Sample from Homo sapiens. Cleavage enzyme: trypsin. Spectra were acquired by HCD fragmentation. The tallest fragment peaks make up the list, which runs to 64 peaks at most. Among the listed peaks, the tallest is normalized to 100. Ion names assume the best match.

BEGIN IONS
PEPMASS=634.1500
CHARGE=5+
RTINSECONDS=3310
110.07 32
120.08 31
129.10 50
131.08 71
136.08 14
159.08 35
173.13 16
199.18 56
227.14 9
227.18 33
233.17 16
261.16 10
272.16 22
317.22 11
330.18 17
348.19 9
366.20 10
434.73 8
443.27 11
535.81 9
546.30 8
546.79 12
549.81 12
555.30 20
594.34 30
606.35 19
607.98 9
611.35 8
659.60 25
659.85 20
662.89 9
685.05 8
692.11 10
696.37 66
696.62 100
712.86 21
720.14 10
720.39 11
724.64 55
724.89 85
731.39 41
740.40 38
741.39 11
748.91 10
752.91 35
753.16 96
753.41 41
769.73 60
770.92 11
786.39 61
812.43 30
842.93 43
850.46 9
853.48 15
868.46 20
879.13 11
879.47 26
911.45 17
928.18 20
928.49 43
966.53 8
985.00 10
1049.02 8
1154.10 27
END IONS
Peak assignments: 131.08 is a2; 786.39 is y13++; 769.73 is y19+++; 842.93 is y14++; 731.39 is y6; 159.08 is b2; 110.07 is H immonium; 120.08 is F immonium; 594.34 is y5; 812.43 is y20+++; 1154.10 is y19++; 879.47 is y22+++ isotope; 272.16 is b3; 712.86 is y12++; 868.46 is y7; 555.30 is y9++; 911.45 is y15++; 330.18 is IFS-H2O internal; 546.79 is y9-NH3++; 879.13 is y22+++; 985.00 is y16++; 366.20 is y6++; 348.19 is IFS internal; 607.98 is y15+++; 1049.02 is y17++; 434.73 is y7++; 546.30 is y9-H2O++
Top hit: SAIIFSIKPLQFHIFAEDQLHHSFKGR
Est. probability: 90%
Calculated mass: 3165.6876 Da
Error: +8.2 ppm
Explained intensity: 41%
Bonds covered: 15 of 26
Taxon: Homo sapiens